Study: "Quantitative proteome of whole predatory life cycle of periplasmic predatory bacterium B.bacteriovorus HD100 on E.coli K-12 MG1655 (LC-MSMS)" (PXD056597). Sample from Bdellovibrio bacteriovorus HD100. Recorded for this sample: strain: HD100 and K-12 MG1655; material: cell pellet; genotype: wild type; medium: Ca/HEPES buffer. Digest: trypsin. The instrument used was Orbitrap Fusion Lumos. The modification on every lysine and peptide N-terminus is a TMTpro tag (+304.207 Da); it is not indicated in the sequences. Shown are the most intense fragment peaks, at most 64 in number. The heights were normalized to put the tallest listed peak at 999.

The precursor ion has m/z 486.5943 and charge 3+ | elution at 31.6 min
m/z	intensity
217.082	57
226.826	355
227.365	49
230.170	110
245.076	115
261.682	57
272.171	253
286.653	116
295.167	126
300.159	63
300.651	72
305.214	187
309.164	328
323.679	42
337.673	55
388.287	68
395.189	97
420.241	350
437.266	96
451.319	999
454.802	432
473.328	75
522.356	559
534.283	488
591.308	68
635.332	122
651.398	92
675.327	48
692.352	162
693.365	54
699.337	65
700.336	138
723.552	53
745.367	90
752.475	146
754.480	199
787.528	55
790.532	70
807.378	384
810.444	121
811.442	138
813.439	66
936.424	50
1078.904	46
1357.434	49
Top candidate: DNTGDEAK 99%
Mods: only the fixed ones | Chemical formula: C48[13C]14H102N12[15N]4O23 | Theoretical neutral mass: 1456.7655 Da | Mass error: -3.0 ppm | Intensity explained: 50% | Protein's organism: Bdellovibrio bacteriovorus | Residues whose order the peaks leave open: none
Fragment annotation: 451.319 = y(1) | 522.356 = y(2) | 534.283 = b(2) | 807.378 = b(5) | 420.241 = b(1) | 305.214 = tag ion | 692.352 = b(4) | 635.332 = b(3) | 245.076 = int DE | 651.398 = y(3) | 261.682 = y(2)++ | 217.082 = int DE-CO | 936.424 = b(6) | 675.327 = b(4)-NH3